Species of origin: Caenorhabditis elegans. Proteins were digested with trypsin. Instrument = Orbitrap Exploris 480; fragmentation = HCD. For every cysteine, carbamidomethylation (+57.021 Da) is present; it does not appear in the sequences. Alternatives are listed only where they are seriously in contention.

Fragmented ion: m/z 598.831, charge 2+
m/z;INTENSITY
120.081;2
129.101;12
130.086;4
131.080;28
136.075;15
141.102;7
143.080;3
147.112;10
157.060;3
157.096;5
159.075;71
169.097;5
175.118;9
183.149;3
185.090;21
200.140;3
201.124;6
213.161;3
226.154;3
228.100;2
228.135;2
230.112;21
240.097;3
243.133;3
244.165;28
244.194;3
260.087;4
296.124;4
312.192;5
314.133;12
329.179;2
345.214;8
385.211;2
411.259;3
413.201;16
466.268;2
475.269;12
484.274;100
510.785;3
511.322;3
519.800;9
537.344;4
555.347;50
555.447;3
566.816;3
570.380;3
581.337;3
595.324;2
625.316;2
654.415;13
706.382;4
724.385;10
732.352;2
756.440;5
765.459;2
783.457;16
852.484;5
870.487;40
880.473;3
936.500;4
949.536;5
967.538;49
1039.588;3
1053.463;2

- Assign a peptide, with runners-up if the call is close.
  SAAPSEVPLTPK (0.99)

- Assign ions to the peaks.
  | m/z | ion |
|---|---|
| 129.101 | y1-18 |
| 130.086 | y1-17 |
| 131.080 | a2 |
| 141.102 | internal AP-28 |
| 143.080 | internal AA |
| 147.112 | y1 |
| 157.096 | internal PS-28 |
| 159.075 | b2 |
| 169.097 | internal AP |
| 185.090 | internal PS |
| 226.154 | y2-18 |
| 230.112 | b3 |
| 244.165 | y2 |
| 296.124 | internal PSE-18 |
| 312.192 | internal PLT |
| 314.133 | internal PSE |
| 345.214 | y3 |
| 411.259 | internal VPLT |
| 413.201 | internal PSEV |
| 475.269 | y9-18^2+ |
| 484.274 | y9^2+ |
| 510.785 | y10-18^2+ |
| 555.347 | y5 |
| 654.415 | y6 |
| 783.457 | y7 |
| 852.484 | y8-18 |
| 870.487 | y8 |
| 949.536 | y9-18 |
| 967.538 | y9 |

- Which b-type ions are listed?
  b2 and b3.

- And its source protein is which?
  Aggrecan core protein (CELE_T23E7.2, H2KZS2), residues 339 to 350.

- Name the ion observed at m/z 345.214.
  mz=345.214; ion=y3; description=the last 3 residues (TPK), charge 1+

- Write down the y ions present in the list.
  y1, y2, y3, y5, y6, y7, y8 and y9.